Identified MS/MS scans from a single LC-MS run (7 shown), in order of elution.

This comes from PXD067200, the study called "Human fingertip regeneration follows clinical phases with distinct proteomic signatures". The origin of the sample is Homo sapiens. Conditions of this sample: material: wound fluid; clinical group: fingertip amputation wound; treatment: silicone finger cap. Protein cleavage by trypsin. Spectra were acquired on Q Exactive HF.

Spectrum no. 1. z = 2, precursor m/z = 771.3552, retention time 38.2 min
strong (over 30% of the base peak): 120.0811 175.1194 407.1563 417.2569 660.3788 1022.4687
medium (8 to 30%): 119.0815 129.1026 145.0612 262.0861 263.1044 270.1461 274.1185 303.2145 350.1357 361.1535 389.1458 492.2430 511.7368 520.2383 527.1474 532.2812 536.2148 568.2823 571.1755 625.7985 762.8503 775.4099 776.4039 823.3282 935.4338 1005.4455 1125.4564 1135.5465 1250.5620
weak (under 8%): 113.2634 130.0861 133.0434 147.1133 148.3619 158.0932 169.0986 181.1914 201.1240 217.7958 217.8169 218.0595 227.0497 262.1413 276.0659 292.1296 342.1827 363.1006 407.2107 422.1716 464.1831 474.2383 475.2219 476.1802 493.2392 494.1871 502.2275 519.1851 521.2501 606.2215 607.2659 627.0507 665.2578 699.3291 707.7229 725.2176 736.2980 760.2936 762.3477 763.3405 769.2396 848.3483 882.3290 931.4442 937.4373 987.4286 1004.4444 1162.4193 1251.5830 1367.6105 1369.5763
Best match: GSFDISC[Carbamidomethyl]DKDNKR (99%)
Cleavages seen: 11 of 12
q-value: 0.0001
Identified fragments: 175.1194 y1 | 303.2145 y2 | 417.2569 y3 | 532.2812 y4 | 660.3788 y5 | 775.4099 y6 | 935.4338 y7 | 1022.4687 y8 | 511.7368 y8^2+ | 1135.5465 y9 | 568.2823 y9^2+ | 1250.5620 y10 | 625.7985 y10^2+ | 699.3291 y11^2+ | 145.0612 b2 | 292.1296 b3 | 407.1563 b4 | 520.2383 b5 | 607.2659 b6 | 882.3290 b8 | 1125.4564 b10 | 1367.6105 b12 | 158.0932 y1-NH3 | 1004.4444 y8-H2O | 1005.4455 y8-NH3 | 274.1185 b3-H2O | 389.1458 b4-H2O | 502.2275 b5-H2O | 492.2430 a5 | 762.3477 precursor-H2O^2+ | 762.8503 precursor-NH3^2+ | 201.1240 IS internal | 263.1044 FD internal | 276.0659 C[Carbamidomethyl]D internal | 350.1357 SFD internal | 361.1535 ISC[Carbamidomethyl] internal | 476.1802 DISC[Carbamidomethyl] internal | 519.1851 C[Carbamidomethyl]DKD internal | 120.0811 imm. F | 133.0434 imm. C(cam)

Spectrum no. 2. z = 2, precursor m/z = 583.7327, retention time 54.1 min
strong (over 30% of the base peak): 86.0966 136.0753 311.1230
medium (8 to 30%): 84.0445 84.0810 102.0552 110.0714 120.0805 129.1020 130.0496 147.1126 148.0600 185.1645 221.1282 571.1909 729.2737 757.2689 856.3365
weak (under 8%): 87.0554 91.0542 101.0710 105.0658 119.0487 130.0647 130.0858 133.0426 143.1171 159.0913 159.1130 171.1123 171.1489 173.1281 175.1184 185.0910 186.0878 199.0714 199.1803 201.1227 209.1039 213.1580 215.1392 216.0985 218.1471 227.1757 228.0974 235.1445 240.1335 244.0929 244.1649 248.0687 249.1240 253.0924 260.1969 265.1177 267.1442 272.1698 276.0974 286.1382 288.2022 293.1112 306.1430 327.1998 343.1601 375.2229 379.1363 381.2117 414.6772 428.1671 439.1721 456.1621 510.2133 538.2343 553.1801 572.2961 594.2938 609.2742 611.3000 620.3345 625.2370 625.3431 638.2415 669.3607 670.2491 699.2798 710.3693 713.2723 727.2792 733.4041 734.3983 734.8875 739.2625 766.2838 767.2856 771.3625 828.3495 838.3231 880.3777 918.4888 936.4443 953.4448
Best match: SC[Carbamidomethyl]AHDWVYE (99%)
Cleavages seen: 6 of 8
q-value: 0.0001
Identified fragments: 148.0600 y1 | 311.1230 y2 | 248.0687 b2 | 456.1621 b4 | 571.1909 b5 | 757.2689 b6 | 379.1363 b6^2+ | 856.3365 b7 | 130.0496 y1-H2O | 293.1112 y2-H2O | 553.1801 b5-H2O | 739.2625 b6-H2O | 838.3231 b7-H2O | 428.1671 a4 | 729.2737 a6 | 209.1039 AH internal | 253.0924 HD internal | 439.1721 HDW internal | 538.2343 HDWV internal | 84.0445 imm. E-H2O | 102.0552 imm. E | 110.0714 imm. H | 133.0426 imm. C(cam) | 136.0753 imm. Y | 159.0913 imm. W

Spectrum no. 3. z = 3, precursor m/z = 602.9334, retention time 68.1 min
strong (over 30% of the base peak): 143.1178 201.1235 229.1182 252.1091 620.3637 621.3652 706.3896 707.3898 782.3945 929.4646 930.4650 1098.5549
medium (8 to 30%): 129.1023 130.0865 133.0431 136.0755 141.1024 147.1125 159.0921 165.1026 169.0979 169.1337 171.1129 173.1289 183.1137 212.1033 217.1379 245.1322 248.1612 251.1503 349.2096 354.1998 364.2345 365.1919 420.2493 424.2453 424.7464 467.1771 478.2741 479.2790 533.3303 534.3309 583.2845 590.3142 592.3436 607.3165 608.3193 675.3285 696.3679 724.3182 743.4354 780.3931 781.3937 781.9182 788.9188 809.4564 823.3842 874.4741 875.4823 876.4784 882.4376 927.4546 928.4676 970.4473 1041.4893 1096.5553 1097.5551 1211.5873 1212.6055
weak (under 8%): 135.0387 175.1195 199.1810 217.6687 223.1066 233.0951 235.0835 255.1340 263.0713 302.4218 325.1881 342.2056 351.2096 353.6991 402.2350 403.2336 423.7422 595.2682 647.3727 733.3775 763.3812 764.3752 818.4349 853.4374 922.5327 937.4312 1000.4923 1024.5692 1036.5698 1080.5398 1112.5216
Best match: AVM[Oxidation]DDFAAFVEKC[Carbamidomethyl]C[Carbamidomethyl]K (90%)
Cleavages seen: 9 of 14
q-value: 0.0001
Identified fragments: 147.1125 y1 | 467.1771 y3 | 595.2682 y4 | 724.3182 y5 | 823.3842 y6 | 970.4473 y7 | 1041.4893 y8 | 1112.5216 y9 | 171.1129 b2 | 129.1023 y1-H2O | 130.0865 y1-NH3 | 143.1178 a2 | 133.0431 imm. C(cam)

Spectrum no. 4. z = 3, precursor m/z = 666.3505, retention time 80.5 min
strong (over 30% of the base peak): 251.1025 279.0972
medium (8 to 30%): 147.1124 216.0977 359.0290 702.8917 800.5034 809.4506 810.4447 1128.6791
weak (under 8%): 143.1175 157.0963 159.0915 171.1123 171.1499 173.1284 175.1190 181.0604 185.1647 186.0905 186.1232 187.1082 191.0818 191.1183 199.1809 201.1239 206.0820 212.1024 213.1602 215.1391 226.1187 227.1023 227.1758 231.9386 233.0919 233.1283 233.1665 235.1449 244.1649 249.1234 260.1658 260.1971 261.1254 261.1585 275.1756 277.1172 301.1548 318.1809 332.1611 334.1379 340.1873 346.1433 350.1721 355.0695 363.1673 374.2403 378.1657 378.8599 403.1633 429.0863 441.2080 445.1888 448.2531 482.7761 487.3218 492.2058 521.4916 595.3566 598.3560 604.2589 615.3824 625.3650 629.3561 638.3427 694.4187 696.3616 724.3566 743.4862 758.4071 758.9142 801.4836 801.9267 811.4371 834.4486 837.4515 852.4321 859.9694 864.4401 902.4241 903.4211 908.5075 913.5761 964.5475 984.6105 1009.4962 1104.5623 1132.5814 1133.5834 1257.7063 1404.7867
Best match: DYVSQFEGSALGKQLNLK (99%)
Cleavages seen: 14 of 17
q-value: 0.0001
Identified fragments: 147.1124 y1 | 260.1971 y2 | 374.2403 y3 | 487.3218 y4 | 244.1649 y4^2+ | 615.3824 y5 | 743.4862 y6 | 800.5034 y7 | 913.5761 y8 | 984.6105 y9 | 1128.6791 y11 | 1257.7063 y12 | 629.3561 y12^2+ | 1404.7867 y13 | 702.8917 y13^2+ | 810.4447 y15^2+ | 859.9694 y16^2+ | 279.0972 b2 | 378.1657 b3 | 598.3560 y5-NH3 | 758.4071 y14-NH3^2+ | 801.9267 y15-NH3^2+ | 251.1025 a2 | 350.1721 a3 | 143.1175 LG-CO internal | 171.1123 LG internal | 186.1232 GK internal | 187.1082 VS internal | 216.0977 SQ internal | 249.1234 FE-CO internal | 277.1172 FE internal | 334.1379 FEG internal | 363.1673 SQF internal | 492.2058 SQFE internal | 758.9142 y14-NH3^2+ 13C

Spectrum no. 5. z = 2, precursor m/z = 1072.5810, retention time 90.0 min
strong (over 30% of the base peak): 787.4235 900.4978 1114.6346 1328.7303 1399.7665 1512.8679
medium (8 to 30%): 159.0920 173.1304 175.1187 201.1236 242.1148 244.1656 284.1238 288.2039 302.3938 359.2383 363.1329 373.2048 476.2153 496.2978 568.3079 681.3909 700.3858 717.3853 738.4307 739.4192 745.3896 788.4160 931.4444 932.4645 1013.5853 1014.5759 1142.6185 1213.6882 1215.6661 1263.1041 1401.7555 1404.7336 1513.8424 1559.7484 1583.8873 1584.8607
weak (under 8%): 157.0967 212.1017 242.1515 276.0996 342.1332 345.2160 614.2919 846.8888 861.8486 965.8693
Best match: VGLSGM[Oxidation]AIADVTLLSGFHALR (99%)
Cleavages seen: 14 of 20
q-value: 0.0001
Identified fragments: 175.1187 y1 | 288.2039 y2 | 359.2383 y3 | 496.2978 y4 | 700.3858 y6 | 787.4235 y7 | 900.4978 y8 | 1013.5853 y9 | 1114.6346 y10 | 1328.7303 y12 | 1399.7665 y13 | 1583.8873 y15 | 157.0967 b2 | 745.3896 b8 | 931.4444 b10 | 568.3079 b7-CH4SO | 614.2919 b7-H2O | 681.3909 b8-CH4SO | 1584.8607 b17-CH4SO | 201.1236 LS internal | 276.0996 GM[Oxidation]A internal | 363.1329 SGM[Oxidation]A internal

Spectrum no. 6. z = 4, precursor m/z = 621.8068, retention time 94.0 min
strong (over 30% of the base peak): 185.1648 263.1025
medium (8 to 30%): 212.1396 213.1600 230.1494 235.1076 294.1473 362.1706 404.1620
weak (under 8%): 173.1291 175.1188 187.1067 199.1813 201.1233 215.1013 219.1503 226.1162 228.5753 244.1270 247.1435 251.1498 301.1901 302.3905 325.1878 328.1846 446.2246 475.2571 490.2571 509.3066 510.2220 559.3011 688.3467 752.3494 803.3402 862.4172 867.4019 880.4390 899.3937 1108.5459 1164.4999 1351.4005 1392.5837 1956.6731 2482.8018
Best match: LVDFVIHFM[Oxidation]EEIDKEISEM[Oxidation]K (90%)
Cleavages seen: 9 of 19
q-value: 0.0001
Identified fragments: 294.1473 y2 | 510.2220 y4 | 752.3494 y6 | 880.4390 y7 | 1108.5459 y9 | 899.3937 y14^2+ | 213.1600 b2 | 328.1846 b3 | 475.2571 b4 | 230.1494 y2-CH4SO | 446.2246 y4-CH4SO | 688.3467 y6-CH4SO | 862.4172 y7-H2O | 867.4019 y14-CH4SO^2+ | 185.1648 a2 | 173.1291 IS-CO internal | 187.1067 VD-CO internal | 201.1233 IS internal | 215.1013 VD internal | 219.1503 FV-CO internal | 235.1076 DF-CO internal | 244.1270 DK internal | 247.1435 FV internal | 251.1498 IH internal | 263.1025 DF internal | 362.1706 VDF internal

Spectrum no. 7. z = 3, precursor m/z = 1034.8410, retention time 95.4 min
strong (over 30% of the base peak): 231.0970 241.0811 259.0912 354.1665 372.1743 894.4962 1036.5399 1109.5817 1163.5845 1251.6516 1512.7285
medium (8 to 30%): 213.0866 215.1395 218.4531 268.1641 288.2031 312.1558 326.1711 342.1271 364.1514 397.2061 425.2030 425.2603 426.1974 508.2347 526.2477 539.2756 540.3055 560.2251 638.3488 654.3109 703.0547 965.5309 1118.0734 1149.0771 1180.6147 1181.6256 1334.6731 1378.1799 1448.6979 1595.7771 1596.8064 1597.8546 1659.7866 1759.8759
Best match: EELATFDPVDNIVFNM[Oxidation]AAGSAPMQLHLR (90%)
Cleavages seen: 12 of 27
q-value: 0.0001
Identified fragments: 288.2031 y2 | 425.2603 y3 | 894.4962 y7 | 965.5309 y8 | 1109.5817 y10 | 1180.6147 y11 | 1251.6516 y12 | 1512.7285 y14 | 1659.7866 y15 | 1149.0771 y21^2+ | 259.0912 b2 | 372.1743 b3 | 1163.5845 y11-NH3 | 241.0811 b2-H2O | 354.1665 b3-H2O | 425.2030 b4-H2O | 526.2477 b5-H2O | 231.0970 a2 | 213.0866 DP internal | 312.1558 DPV internal | 364.1514 TFD internal | 426.1974 PVDN internal | 539.2756 PVDNI internal | 638.3488 PVDNIV internal | 1181.6256 y11 13C